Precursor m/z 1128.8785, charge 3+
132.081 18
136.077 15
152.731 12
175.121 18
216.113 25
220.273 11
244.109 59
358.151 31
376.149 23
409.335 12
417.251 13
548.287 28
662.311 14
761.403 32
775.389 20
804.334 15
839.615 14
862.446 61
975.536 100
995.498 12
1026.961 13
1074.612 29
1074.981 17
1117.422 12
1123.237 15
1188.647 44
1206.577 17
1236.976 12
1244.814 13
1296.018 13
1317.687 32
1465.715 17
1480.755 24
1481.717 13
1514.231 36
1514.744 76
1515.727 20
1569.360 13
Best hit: GWNPYDASKIGYYGFGQYENVITNVMLER - 0.99
Molecular formula: C155H222N38O46S | Precursor error: +6.4 ppm | Matched intensity: 72% | Backbone bonds with an ion: 14 of 28 | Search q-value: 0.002 | Cleavage: one end was not made by the enzyme | Stretches of unproven order: G1-W2, Y5-A7, S8-Q17, N24-V25, L27-E28
Fragment assignments:
mz,ion
136.077,imm(Y)
175.121,y1
216.113,a2
244.109,b2
358.151,b3
376.149,int(PYD)
417.251,y3
548.287,y4
761.403,y6
804.334,b7
862.446,y7
975.536,y8
1074.612,y9
1188.647,y10
1317.687,y11
1465.715,y25^2
1480.755,y12
1514.231,y26^2
1514.744,y26^2+i

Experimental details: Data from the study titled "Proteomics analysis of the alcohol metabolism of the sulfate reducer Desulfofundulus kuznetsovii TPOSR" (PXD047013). This sample is of Desulfofundulus sp. TPOSR origin. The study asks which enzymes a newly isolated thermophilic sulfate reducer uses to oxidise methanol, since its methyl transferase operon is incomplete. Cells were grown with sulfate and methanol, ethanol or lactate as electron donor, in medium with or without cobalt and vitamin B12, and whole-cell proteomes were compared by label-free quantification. Recorded for this sample: strain: TPOSR (DSM 110707); genome: GCF_011393055.1; material: cells; treatment: lactate (20 mM) as electron donor; time: mid-exponential phase. The peptides come from proteins digested with trypsin. Instrument: Orbitrap Exploris 480, HCD.